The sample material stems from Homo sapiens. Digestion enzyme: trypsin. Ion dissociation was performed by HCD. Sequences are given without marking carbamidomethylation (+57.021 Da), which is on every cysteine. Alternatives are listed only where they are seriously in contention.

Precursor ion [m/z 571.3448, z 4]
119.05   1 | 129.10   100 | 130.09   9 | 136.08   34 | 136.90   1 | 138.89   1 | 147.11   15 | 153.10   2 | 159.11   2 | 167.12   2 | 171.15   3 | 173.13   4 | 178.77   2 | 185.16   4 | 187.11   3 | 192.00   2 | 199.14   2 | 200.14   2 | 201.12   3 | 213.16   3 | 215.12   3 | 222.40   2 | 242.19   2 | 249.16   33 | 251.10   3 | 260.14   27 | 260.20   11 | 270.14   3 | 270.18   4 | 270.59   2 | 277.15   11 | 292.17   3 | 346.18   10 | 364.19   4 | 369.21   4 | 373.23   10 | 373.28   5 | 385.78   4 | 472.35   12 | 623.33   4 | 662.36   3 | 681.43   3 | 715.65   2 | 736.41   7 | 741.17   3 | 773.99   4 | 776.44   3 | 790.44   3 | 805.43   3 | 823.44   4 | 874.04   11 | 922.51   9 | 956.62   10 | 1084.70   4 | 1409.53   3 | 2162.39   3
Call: MKLYSLSVLYKGEAKVVLLK [almost certain, 99%]
Mods: none
Molecular formula: C108H184N24O27S
Theoretical neutral mass: 2281.3483 Da
Mass error: +0.8 ppm
Matched intensity: 88%
Source protein: Synaptobrevin homolog YKT6 (YKT6, O15498)
Residues: 1-20
Stretches of unproven order: M1-K2, L9-Y10, G12-E13, A14-V16
Fragment ions:
y_1 +K	147.11
y_2 +L	260.20
y_3 +L	373.28
y_4 +V	472.35
y_7^2 +AKV	385.78
y_9 +GE	956.62
y_10 +K	1084.70
y_14^2	773.99
y_16^2 +SL	874.04
b_2 +MK	260.14
b_3 +L	373.23
b_5 +YS	623.33
b_6 +L	736.41
b_7 +S	823.44
b_8 +V	922.51
y_1-H2O	129.10
y_1-NH3	130.09
y_2-H2O	242.19
b_7-H2O	805.43
int(SV-CO)	159.11
int(VV-CO)	171.15
int(SL-CO)	173.13
int(VL-CO)	185.16
int(SV)	187.11
int(VV)	199.14
int(AK)	200.14
int(SL)	201.12
int(VL)	213.16
int(LY-CO)	249.16
int(YS)	251.10
int(LY)	277.15
int(YK)	292.17
int(LYS-H2O)	346.18
int(LYS)	364.19
immonium Y	136.08